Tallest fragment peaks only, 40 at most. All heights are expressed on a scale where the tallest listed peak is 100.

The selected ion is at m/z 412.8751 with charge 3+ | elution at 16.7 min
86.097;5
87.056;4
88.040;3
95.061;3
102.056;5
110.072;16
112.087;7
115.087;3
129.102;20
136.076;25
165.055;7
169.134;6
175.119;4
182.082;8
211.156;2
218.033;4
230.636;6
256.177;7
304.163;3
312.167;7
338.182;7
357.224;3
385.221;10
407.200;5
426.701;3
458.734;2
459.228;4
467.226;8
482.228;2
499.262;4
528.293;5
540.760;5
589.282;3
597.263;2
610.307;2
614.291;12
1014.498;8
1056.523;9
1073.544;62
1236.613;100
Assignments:
ion	m/z
y1	182.082
y2	338.182
y3	467.226
y4 2+	312.167
y6 2+	426.701
y8 2+	540.760
b2	256.177
b3	385.221
b4	499.262
b5	614.291
b5-NH3	597.263
a3	357.224
prec-NH3 3+	407.200
prec	1236.613
Imm-N	87.056
Imm-D	88.040
Imm-E	102.056
Imm-R-NH3	112.087
Imm-Y	136.076
Leading candidate: RVENDRERY
Probability: 0.99
PTMs: none; Formula: C50H81N19O18; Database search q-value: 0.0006; Measured neutral mass: 1235.603 Da; Stretches of unproven order: none

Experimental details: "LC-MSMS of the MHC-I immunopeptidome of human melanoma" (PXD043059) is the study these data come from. Organism of origin: Homo sapiens. Take into account that no protease digestion was applied to these peptides. MS/MS acquired on orbitrap.